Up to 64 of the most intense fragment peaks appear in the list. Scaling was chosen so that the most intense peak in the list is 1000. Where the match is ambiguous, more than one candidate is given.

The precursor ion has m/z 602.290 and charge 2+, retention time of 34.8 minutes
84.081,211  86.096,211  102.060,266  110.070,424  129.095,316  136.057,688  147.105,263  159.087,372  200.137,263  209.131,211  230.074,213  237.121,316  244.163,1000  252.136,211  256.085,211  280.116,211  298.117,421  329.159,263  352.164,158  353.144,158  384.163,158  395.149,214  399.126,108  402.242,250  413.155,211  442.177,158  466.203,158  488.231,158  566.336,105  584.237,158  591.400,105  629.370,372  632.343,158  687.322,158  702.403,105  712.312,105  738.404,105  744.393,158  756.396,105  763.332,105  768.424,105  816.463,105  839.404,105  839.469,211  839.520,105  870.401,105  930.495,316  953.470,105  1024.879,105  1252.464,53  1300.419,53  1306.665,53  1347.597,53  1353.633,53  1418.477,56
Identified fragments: 244.163 is y2 +PK, 402.242 is y4 +SA, 629.370 is y6 +NL, 744.393 is y7 +D, 930.495 is y8 +W, 256.085 is b3-H2O, 442.177 is b4-H2O, 84.081 is K-NH3 immonium, 86.096 is L/I immonium
Leading candidate: GSEWDNLSAPK (99%)
Modified residues: none; Elemental formula: C52H78N14O19; Intensity explained: 26%; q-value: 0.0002; Neutral mass: 1202.565 Da; Order not shown by the fragments: G1-E3, N6-L7, S8-A9, P10-K11

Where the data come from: Phosphopeptide enrichment by HAMMOC (hydroxy acid-modified metal oxide chromatography) followed by LC-MS/MS; some runs analyse a precipitate fraction. Proteins were cut into peptides with trypsin.